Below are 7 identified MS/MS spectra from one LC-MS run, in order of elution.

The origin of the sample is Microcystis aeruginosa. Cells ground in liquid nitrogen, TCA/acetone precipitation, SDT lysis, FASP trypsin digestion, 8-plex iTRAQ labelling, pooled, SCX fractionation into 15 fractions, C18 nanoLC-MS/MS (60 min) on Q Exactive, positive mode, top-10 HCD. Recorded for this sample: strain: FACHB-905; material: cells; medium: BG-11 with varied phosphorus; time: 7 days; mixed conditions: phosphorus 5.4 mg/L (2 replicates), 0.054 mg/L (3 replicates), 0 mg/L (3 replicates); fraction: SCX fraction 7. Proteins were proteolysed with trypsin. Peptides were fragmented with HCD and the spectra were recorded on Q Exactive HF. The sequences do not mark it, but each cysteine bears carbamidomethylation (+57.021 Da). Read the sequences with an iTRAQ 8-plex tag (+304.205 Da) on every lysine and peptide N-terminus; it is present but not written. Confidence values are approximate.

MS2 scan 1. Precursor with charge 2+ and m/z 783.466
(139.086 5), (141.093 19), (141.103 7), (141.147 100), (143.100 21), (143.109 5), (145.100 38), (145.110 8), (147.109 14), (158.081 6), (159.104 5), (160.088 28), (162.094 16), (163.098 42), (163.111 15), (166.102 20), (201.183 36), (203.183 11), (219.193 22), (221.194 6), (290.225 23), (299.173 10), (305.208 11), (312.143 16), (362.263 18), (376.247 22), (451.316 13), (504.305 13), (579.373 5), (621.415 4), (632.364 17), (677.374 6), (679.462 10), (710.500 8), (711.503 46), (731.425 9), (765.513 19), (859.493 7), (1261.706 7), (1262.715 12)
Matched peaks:
451.316: y1
579.373: y3
376.247: b1
504.305: b2
632.364: b3
731.425: b4
859.493: b5
Interpretation: AQQVQQGAK (prob. 90%)
Formula: C53[13C]14H116N20[15N]2O20
Monoisotopic mass: 1564.9147 Da

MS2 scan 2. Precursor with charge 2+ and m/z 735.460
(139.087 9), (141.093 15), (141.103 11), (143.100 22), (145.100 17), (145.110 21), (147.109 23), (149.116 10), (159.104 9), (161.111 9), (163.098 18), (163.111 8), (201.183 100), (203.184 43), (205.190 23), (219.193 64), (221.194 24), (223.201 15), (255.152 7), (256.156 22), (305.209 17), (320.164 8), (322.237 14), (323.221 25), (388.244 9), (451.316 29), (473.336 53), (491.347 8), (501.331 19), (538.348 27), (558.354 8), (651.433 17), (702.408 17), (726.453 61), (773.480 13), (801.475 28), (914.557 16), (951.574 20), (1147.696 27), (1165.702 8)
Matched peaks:
451.316: y1
538.348: y2
651.433: y3
951.574: y7
501.331: b2-H2O
558.354: b3-H2O
702.408: b5-H2O
801.475: b6-H2O
914.557: b7-H2O
491.347: a2
726.453: p-H2O(2+)
Interpretation: TIGSGVISK (prob. 99%)
Formula: C51[13C]14H116N16[15N]2O19
Monoisotopic mass: 1468.9075 Da

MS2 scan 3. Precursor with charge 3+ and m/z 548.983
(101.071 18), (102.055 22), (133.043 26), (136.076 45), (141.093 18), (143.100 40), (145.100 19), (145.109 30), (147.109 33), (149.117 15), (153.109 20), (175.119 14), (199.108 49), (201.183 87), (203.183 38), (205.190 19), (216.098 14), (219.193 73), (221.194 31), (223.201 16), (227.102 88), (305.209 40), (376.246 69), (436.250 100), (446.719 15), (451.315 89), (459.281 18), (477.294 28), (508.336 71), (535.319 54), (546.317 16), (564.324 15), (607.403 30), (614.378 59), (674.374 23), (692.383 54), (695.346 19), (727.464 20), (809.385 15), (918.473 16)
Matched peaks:
451.315: y1
614.378: y2
727.464: y3
376.246: b1
477.294: b2
564.324: b3
692.383: b4
918.473: b6
459.281: b2-H2O
546.317: b3-H2O
674.374: b4-H2O
101.071: imm Q
102.055: imm E
136.076: imm Y
305.209: cleaved tag
Interpretation: ATSQPEIYK (prob. 99%)
Formula: C60[13C]14H121N17[15N]2O22
Monoisotopic mass: 1643.9344 Da

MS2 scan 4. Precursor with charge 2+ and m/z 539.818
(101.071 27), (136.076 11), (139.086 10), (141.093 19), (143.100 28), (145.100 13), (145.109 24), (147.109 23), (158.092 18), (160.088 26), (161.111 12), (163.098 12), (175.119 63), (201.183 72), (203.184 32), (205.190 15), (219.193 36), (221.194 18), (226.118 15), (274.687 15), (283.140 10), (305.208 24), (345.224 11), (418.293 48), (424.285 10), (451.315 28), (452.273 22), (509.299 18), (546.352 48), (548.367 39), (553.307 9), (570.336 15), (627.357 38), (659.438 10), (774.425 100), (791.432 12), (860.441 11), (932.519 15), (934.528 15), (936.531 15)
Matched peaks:
175.119: y1
345.224: y3
570.336: y5
627.357: y6
509.299: b2
791.432: b5
158.092: y1-NH3
553.307: y5-NH3
424.285: a1
283.140: int GPQ
101.071: imm Q
Interpretation: FGPQGIR (prob. 98%)
Formula: C42[13C]7H79N14[15N]O12
Monoisotopic mass: 1077.6238 Da

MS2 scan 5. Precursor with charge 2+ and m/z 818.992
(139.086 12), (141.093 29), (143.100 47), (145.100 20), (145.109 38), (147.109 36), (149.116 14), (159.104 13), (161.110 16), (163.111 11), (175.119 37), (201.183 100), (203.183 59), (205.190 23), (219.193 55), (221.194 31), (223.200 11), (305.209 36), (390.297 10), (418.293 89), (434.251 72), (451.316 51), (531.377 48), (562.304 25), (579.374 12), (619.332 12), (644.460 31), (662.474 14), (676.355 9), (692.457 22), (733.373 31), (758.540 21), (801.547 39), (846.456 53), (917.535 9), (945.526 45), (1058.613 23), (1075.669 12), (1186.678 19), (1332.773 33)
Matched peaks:
451.316: y1
579.374: y2
692.457: y3
1075.669: y8
434.251: b1
562.304: b2
619.332: b3
676.355: b4
733.373: b5
846.456: b6
945.526: b7
1058.613: b8
1186.678: b9
917.535: a7
305.209: cleaved tag
Interpretation: EQGGGLVLQK (prob. 99%)
Formula: C58[13C]14H125N19[15N]2O21
Monoisotopic mass: 1635.9769 Da

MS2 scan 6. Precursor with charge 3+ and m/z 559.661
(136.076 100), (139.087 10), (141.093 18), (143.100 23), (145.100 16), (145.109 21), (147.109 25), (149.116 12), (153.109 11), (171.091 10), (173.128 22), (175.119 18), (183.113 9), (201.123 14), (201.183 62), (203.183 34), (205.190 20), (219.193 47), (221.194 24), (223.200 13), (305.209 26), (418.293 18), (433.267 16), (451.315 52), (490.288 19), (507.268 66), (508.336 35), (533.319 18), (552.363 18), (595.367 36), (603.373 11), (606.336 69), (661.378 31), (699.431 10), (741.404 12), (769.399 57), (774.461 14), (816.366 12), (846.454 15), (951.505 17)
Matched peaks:
451.315: y1
508.336: y2
595.367: y3
507.268: b2
606.336: b3
769.399: b4
951.505: b6-H2O
741.404: a4
173.128: int IS-CO
183.113: int IS-H2O
201.123: int IS
136.076: imm Y
305.209: cleaved tag
Interpretation: SDVYISLSGK (prob. 99%)
Formula: C61[13C]14H125N17[15N]2O23
Monoisotopic mass: 1675.9606 Da

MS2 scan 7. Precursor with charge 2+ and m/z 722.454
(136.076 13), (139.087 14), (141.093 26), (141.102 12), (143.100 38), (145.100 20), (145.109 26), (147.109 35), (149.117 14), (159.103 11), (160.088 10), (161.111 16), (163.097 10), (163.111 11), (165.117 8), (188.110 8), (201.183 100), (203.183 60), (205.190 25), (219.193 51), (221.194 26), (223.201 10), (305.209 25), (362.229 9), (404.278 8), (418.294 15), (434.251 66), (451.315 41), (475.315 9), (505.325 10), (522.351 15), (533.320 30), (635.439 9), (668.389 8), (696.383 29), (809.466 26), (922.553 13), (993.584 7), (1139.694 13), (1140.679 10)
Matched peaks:
451.315: y1
522.351: y2
635.439: y3
434.251: b1
533.320: b2
696.383: b3
809.466: b4
922.553: b5
993.584: b6
505.325: a2
668.389: a3
136.076: imm Y
305.209: cleaved tag
Interpretation: EVYLLAK (prob. 99%)
Formula: C54[13C]14H114N14[15N]2O17
Monoisotopic mass: 1442.8958 Da